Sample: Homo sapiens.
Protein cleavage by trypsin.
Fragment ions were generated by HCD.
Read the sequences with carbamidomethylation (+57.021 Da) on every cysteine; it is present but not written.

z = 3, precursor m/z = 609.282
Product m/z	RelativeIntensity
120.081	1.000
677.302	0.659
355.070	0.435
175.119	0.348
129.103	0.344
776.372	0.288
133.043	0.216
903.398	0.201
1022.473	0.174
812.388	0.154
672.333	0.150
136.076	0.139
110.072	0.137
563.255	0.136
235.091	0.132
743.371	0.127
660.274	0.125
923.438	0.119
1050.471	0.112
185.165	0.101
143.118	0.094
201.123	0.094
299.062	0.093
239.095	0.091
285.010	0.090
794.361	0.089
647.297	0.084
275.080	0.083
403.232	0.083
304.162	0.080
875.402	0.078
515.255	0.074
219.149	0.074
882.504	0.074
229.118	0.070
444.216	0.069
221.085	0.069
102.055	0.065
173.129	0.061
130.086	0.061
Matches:
1. LDSRAEACFVNCVER, almost certain, 99%
Modifications: only the fixed ones
Chemical formula: C74H120N24O26S2
Share of listed intensity explained: 63%
Backbone bonds with an ion: 10 of 14
Source protein: Mitochondrial import inner membrane translocase subunit Tim8 A (TIMM8A, O60220)
Position in protein: 55-69
Protein's organism: Homo sapiens
Peak identities: immonium E at 102.06, immonium F at 120.08, immonium C(cam) at 133.04, y1 at 175.12, a2 at 201.12, b2 at 229.12, internal NC at 275.08, y2 at 304.16, y3 at 403.23, y4 at 563.26, y5-NH3 at 660.27, b6 at 672.33, y5 at 677.30, b7 at 743.37, y6 at 776.37, a8 at 875.40, b8 at 903.40, y7 at 923.44, a9 at 1022.47, b9 at 1050.47